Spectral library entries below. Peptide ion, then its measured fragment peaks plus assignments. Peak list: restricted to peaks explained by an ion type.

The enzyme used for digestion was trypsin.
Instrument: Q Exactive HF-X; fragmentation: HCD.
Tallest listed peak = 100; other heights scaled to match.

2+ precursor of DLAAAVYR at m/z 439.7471
136.08	6	immonium Y
175.12	17	y_1+
201.13	100	a_2+
229.12	37	b_2+
300.16	10	b_3+
321.16	7	y_2-NH3+
338.19	5	y_2+
437.26	8	y_3+
508.29	26	y_4+
579.33	38	y_5+
650.37	64	y_6+
ID confidence: 99%